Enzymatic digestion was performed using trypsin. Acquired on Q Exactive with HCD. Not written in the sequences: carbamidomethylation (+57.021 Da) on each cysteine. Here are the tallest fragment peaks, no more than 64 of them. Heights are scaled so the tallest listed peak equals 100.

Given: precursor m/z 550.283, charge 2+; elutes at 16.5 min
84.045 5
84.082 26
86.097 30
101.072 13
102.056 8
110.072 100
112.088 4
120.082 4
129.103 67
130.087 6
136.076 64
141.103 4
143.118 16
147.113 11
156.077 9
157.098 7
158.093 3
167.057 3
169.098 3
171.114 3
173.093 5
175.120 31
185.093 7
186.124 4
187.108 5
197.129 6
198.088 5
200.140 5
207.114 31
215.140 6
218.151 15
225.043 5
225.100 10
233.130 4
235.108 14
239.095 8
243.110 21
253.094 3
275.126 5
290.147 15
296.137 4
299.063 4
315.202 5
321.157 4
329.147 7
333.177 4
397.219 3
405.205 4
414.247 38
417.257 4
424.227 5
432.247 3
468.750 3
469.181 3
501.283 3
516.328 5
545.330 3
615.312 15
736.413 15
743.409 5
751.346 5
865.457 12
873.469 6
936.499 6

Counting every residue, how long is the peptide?
A total of 9 residues.

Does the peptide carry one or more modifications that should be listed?
No, nothing to report.

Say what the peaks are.
immonium E-H2O (84.045); immonium K-NH3 (84.082); immonium E (102.056); immonium R-NH3 (112.088); immonium Y (136.076); y1-NH3 (158.093); y1 (175.120); a2 (207.114); b2 (235.108); y3 (417.257); y7-H2O 2+ (424.227); y8 2+ (468.750); y4 (516.328); y6 (736.413); y7 (865.457); y8 (936.499)

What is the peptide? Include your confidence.
YAEGYVNKR
Confidence: very high, 99%
Likely co-fragmented peptide: VKDNVIVDAK (2+), giving y1 (147.113); y2 (218.151); y3 (333.177); y4 (432.247); y5 (545.330); y8 (873.469)